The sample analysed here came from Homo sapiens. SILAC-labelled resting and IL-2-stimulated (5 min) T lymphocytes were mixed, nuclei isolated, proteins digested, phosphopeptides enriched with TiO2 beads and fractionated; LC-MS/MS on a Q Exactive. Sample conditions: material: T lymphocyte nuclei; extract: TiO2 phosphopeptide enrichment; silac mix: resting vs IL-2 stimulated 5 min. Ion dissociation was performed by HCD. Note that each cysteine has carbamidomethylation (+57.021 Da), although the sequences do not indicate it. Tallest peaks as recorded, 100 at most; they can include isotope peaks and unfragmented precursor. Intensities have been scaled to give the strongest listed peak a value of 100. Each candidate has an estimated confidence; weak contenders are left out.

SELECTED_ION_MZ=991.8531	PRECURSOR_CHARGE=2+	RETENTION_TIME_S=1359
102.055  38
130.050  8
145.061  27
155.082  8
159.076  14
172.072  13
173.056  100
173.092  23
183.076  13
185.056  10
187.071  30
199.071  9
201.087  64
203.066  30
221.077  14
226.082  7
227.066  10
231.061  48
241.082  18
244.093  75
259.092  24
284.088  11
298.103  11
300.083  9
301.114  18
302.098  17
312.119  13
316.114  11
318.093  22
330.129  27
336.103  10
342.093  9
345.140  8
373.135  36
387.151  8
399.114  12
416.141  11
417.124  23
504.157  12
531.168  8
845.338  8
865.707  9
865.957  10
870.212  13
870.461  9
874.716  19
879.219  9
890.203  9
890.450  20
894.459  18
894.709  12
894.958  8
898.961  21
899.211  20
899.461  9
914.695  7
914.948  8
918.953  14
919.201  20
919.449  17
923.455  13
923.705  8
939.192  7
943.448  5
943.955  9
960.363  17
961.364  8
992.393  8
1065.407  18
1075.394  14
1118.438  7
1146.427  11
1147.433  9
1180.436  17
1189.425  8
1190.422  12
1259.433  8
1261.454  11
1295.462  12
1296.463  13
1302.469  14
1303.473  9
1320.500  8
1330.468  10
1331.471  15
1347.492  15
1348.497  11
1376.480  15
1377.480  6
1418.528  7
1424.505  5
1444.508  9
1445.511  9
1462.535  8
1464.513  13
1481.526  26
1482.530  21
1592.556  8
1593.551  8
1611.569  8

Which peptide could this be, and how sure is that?
(carb)-EAEEGEDDRDSANGEDDS, probability 99%

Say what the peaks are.
immonium E: 102.06
a(1): 145.06
b(1): 173.06
y(2)-H2O: 203.07
y(2): 221.08
b(2)-H2O: 226.08
b(2): 244.09
internal-GED-H2O: 284.09
internal-EEG-H2O: 298.10
internal-NGE: 301.11
internal-GED: 302.10
internal-AEE-H2O: 312.12
internal-EEG: 316.11
y(3)-H2O: 318.09
internal-AEE: 330.13
y(3): 336.10
a(3): 345.14
b(3): 373.14
internal-AEEG: 387.15
internal-NGED: 416.14
internal-GEDD: 417.12
y(5)-H2O: 504.16
y(10): 1065.41
y(11): 1180.44
b(10): 1189.43
b(11)-NH3: 1259.43
y(12): 1295.46
y(12) 13C: 1296.46
b(12)-NH3: 1330.47
b(12)-NH3 13C: 1331.47
b(12): 1347.49
b(12) 13C: 1348.50
y(13): 1424.51
b(13)-NH3: 1444.51
b(13)-NH3 13C: 1445.51
y(14): 1481.53
y(14) 13C: 1482.53
y(15)-H2O: 1592.56
y(15)-H2O 13C: 1593.55

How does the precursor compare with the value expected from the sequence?
Calculation gives m/z 991.8519, hence an error of +1.2 ppm.

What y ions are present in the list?
y2, y3, y10, y11, y12, y13 and y14.